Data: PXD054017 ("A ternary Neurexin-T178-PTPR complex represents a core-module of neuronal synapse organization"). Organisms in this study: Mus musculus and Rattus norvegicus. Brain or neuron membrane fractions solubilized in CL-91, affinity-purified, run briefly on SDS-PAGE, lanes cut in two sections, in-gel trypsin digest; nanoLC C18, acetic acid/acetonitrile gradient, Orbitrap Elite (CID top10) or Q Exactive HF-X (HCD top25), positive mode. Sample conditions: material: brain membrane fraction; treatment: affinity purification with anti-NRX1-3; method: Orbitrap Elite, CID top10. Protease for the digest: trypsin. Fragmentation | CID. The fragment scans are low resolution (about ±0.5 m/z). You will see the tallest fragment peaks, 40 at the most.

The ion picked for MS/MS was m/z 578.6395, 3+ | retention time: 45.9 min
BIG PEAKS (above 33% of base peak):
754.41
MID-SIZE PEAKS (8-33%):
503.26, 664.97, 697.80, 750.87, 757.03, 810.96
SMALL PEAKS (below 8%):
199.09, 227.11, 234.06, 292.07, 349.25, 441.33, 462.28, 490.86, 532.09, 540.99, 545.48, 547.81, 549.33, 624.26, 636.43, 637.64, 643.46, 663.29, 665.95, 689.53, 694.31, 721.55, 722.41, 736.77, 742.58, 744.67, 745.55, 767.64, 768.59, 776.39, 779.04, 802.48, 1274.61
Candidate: ILLM[Oxidation]DNNKLNSLDSK [99%]
Precursor mass error: -3.6 ppm; Share of listed intensity explained: 68%; Backbone bonds with an ion: 10 of 14; Order not shown by the fragments: D5-K8, S14-K15
Labelled peaks:
* 754.41 = y13++
* 810.96 = y14++
* 697.80 = y12++
* 750.87 = b13++
* 503.26 = y13+++
* 745.55 = y13-H2O++
* 624.26 = y11++
* 234.06 = y2
* 199.09 = a2
* 663.29 = y6
* 540.99 = y14+++
* 227.11 = b2
* 349.25 = y3
* 776.39 = y7
* 462.28 = y4
* 549.33 = y5